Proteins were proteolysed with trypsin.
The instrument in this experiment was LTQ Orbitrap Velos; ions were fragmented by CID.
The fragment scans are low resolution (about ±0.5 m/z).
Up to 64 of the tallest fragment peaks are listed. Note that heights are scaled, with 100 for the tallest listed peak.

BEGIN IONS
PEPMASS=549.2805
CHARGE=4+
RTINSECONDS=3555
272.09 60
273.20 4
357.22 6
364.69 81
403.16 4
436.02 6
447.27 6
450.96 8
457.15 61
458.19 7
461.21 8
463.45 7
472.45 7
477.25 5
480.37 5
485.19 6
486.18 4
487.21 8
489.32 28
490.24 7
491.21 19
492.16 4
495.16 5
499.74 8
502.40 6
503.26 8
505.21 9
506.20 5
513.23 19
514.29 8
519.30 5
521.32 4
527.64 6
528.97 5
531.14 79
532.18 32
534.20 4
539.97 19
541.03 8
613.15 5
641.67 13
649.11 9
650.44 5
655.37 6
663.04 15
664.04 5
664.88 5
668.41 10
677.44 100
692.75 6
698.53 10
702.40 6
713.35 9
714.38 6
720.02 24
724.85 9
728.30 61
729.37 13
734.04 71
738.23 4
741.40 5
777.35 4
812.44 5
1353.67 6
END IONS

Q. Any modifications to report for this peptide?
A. No, none to report.

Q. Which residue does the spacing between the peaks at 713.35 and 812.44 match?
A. Peak-to-peak difference 99.09; matches valine (V), residue mass 99.07.

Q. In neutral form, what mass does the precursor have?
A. Neutral mass = 4 × (m/z − 1.00728) = 2193.093 Da.

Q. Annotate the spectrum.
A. 272.09 y2, 502.40 y4, 728.30 y6, 364.69 y6^2, 741.40 y14^2, 357.22 b4, 713.35 b8, 812.44 b9, 499.74 b11^2, 649.11 b14^2, 1353.67 b15, 677.44 b15^2, 734.04 b16^2, 539.97 b12-18^2, 668.41 b15-18^2, 724.85 b16-18^2, 457.15 a6, 729.37 y6 M+1

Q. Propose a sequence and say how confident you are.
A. AADVGADLVGKVEAGIPEDDPR [firm]

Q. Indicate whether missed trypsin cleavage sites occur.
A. Cleavage did not occur after K11; the total is 1.